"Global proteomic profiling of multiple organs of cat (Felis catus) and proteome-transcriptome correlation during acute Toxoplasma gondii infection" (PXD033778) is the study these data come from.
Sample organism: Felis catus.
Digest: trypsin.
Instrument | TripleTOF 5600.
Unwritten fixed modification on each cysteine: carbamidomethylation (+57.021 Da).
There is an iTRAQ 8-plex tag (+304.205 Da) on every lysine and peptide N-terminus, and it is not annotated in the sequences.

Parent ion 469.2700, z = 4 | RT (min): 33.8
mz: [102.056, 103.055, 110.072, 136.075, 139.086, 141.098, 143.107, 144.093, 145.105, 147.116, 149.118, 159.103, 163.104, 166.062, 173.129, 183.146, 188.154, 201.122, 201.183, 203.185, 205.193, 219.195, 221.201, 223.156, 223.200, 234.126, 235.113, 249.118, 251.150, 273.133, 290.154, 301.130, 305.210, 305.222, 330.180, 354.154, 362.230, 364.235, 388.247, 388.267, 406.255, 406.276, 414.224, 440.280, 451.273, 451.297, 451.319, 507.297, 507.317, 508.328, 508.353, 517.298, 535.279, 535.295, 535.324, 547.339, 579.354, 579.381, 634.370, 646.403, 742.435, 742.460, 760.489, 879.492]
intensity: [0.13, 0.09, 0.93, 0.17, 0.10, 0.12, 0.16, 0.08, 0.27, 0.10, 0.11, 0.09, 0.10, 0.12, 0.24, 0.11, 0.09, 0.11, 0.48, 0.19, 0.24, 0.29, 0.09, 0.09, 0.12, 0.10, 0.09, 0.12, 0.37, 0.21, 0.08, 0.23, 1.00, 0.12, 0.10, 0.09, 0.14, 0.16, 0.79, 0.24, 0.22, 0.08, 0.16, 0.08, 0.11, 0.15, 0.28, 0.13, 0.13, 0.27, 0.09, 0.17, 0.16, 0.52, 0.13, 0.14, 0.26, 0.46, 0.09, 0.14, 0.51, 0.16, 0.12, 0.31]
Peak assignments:
- 451.319: y1
- 508.328: y2
- 579.381: y3
- 742.435: y4
- 879.492: y5
- 406.255: b1
- 535.295: b2
- 517.298: b2-H2O
- 507.317: a2
- 364.235: internal IIH
- 102.056: E immonium
- 110.072: H immonium
- 136.075: Y immonium
- 305.210: tag ion
Peptide call: TEFSIIHYAGK
Conf.: 0.99
Modifications: only the fixed ones; Error: -2.7 ppm; Backbone bonds with an ion: 7 of 10; Protein: Myosin heavy chain 11 (MYH11, A0ABI7XLU1); Protein positions: 580-590